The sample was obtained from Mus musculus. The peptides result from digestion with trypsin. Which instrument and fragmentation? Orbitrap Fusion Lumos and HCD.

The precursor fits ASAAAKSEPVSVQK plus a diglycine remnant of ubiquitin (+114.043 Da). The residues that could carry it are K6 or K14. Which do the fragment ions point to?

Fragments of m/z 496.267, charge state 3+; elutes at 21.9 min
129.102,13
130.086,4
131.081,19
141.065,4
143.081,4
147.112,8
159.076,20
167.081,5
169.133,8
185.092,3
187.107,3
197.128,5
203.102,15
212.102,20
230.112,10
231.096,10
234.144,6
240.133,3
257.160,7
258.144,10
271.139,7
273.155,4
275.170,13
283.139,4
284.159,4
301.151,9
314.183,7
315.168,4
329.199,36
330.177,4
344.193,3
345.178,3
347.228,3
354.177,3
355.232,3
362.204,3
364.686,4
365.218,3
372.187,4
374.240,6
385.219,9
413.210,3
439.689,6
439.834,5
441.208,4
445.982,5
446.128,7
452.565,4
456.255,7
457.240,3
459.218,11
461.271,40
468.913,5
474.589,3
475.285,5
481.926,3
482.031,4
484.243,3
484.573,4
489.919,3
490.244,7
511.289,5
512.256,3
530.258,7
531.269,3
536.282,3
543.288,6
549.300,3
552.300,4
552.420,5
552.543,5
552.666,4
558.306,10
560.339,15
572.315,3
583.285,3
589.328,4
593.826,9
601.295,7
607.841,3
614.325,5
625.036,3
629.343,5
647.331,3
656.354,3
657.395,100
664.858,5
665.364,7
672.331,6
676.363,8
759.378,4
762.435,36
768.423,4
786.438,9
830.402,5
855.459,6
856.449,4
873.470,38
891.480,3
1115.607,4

The peptide is ASAAAK[GG]SEPVSVQK, with the modification on K6. The modification must be on K6, not on K14, to fit y4 at 461.271, y6 at 657.395 and y8 at 873.470.

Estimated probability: 0.99
Fragment annotation: 129.10: y1-H2O; 130.09: y1-NH3; 131.08: a2; 141.07: b2-H2O; 143.08: int(AA); 147.11: y1; 159.08: b2; 169.13: int(PV-CO); 187.11: int(VS); 197.13: int(PV); 212.10: b3-H2O; 230.11: b3; 257.16: y2-H2O; 258.14: y2-NH3; 273.16: a4; 275.17: y2; 283.14: b4-H2O; 284.16: int(PVS); 301.15: b4; 314.18: int(AK[GG]); 315.17: int(SVQ); 329.20: y6++; 330.18: int(K[GG]S); 344.19: a5; 354.18: b5-H2O; 372.19: b5; 374.24: y3; 385.22: int(AAK[GG]); 441.21: int(K[GG]SE-H2O); 456.26: int(AAAK[GG]); 459.22: int(K[GG]SE); 461.27: y4; 511.29: int(PVSVQ); 530.26: int(AK[GG]SE); 549.30: y9-H2O++; 558.31: y9++; 560.34: y5; 593.83: y10++; 614.33: b6; 629.34: y11++; 656.35: y12-NH3++; 657.40: y6; 664.86: y12++; 665.36: y12++ isotope; 768.42: y7-H2O; 786.44: y7; 830.40: b8; 855.46: y8-H2O; 856.45: y8-NH3; 873.47: y8; 1115.61: y9
Apparently also in the isolation window: KKEFEM[Oxidation]SNLQSK/3 at m/z 495.59, with 234.14: y2; 362.20: y3; 475.29: y4; 589.33: y5; 676.36: y6